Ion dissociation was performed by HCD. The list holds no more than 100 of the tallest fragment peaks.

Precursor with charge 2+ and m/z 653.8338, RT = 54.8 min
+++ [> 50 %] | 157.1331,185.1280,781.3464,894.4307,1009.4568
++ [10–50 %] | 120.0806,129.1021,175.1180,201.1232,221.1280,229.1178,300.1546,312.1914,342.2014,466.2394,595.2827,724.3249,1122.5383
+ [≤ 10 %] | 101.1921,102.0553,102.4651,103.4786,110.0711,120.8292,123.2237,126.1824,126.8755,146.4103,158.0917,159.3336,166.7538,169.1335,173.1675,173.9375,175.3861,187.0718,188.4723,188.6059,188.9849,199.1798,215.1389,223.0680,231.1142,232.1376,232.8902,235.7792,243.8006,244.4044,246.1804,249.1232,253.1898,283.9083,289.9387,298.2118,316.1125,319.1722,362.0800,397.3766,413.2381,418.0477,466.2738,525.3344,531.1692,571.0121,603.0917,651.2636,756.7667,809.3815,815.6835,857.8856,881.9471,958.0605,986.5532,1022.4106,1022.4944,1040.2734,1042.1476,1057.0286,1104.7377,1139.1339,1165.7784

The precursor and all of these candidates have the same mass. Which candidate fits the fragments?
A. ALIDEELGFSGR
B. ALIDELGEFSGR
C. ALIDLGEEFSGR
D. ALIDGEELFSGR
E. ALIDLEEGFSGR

C, i.e. ALIDLGEEFSGR. Ion types: b and y; matched: 10 for A, 11 for B, 13 for C, 10 for D and 11 for E.

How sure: confident
Explained peaks:
- y7, 781.3464
- y9, 1009.4568
- a2, 157.1331
- y8, 894.4307
- b2, 185.1280
- int(ID), 229.1178
- y10, 1122.5383
- Imm-F, 120.0806
- y5, 595.2827
- y4, 466.2394
- int(LGE), 300.1546
- y6, 724.3249
- int(ID-CO), 201.1232
- y1, 175.1180
- int(LID), 342.2014
- b4, 413.2381
- int(GE), 187.0718
- y3, 319.1722
- b3, 298.2118
- int(GEE), 316.1125
- Imm-E, 102.0553
- y2, 232.1376
- y1-NH3, 158.0917